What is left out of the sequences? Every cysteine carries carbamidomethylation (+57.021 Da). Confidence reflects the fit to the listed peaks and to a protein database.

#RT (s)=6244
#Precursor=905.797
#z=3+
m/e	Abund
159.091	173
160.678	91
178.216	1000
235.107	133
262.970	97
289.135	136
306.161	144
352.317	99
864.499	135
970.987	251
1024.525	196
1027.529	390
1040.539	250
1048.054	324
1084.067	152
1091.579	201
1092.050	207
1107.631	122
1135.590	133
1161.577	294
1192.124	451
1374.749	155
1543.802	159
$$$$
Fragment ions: 159.09 -> W immonium | 306.16 -> a2+ | 864.50 -> y7+ | 970.99 -> y16++ | 1024.53 -> y8+ | 1027.53 -> y17++ | 1084.07 -> y18++ | 1161.58 -> y9+
Best match: WFNTILDDSHLLVHCYLSNLVR
Confidence: 90%
Elemental formula: C124H187N33O34S; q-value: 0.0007; From protein: RNA helicase aquarius (AQR, O60306); Position in protein: 269-290; Protein's organism: Homo sapiens; Observed mass: 2714.369 Da

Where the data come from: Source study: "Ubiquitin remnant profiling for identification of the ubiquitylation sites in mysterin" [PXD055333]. Sample source (organism): Homo sapiens. Conditions of this sample: strain: HEK293T; material: cells; genotype: mysterin RING finger and RZ finger mutant (H4014N/H4509A) overexpression; extract: K-ε-GG ubiquitin remnant peptide enrichment. Digest: trypsin. Which instrument and fragmentation? Orbitrap Fusion Lumos and HCD.